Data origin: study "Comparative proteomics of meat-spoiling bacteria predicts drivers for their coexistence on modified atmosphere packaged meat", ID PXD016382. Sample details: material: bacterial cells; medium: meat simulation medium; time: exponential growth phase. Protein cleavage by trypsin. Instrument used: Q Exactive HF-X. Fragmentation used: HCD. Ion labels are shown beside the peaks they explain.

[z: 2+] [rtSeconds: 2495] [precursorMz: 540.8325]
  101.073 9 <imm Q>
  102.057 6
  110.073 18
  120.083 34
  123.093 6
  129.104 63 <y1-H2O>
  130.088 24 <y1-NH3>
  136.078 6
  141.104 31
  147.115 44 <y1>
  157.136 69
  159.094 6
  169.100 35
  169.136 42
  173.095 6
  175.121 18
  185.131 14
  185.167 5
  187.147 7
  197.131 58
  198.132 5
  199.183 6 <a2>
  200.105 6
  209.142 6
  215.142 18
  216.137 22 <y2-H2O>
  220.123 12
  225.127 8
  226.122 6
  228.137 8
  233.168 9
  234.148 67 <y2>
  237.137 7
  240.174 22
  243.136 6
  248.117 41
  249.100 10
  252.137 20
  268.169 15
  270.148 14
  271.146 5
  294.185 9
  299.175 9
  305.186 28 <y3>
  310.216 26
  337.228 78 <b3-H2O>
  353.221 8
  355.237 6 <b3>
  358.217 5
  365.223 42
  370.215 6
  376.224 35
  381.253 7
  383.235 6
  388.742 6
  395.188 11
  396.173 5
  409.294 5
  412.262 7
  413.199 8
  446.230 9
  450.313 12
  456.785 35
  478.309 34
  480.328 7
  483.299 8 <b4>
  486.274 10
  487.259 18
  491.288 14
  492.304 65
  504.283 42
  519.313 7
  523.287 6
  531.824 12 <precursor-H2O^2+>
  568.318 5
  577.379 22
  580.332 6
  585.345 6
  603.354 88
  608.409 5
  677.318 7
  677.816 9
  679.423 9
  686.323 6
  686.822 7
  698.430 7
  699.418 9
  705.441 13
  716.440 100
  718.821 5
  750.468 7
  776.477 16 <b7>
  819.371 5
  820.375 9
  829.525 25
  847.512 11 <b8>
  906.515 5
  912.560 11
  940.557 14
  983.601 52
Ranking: {"LLQQPT[Dehydrated]IASK": 0.80}
Neutral mass: 1079.650 Da